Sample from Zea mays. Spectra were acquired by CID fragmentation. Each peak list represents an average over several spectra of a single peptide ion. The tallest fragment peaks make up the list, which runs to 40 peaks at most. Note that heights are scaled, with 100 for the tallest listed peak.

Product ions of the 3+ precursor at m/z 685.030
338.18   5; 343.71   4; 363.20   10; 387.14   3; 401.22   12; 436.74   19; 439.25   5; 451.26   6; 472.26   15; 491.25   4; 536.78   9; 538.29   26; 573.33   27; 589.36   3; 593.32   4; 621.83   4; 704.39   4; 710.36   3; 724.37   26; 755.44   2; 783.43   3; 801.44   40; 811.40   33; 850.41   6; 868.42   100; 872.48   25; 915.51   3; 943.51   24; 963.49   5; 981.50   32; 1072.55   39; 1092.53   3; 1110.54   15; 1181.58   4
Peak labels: 338.18 [y2], 451.26 [y3], 538.29 [y4], 724.37 [y5], 811.40 [y6], 868.42 [y7], 981.50 [y8], 491.25 [y8++], 1110.54 [y9], 1181.58 [y10], 363.20 [b4], 573.33 [b6], 801.44 [b8], 872.48 [b9], 943.51 [b10], 1072.55 [b11], 850.41 [y7-H2O], 963.49 [y8-H2O], 1092.53 [y9-H2O], 783.43 [b8-H2O], 915.51 [a10], 387.14 [int. DAAE], 439.25 [int. PLID], 589.36 [int. PPAPLI]
Likeliest peptide: PPPAPLIDAAELGSWSLYR
Chance of being right: 0.99
Next best: n/a
Modified residues: none
Theoretical neutral mass: 2052.0680 Da
Backbone bonds with an ion: 12 of 18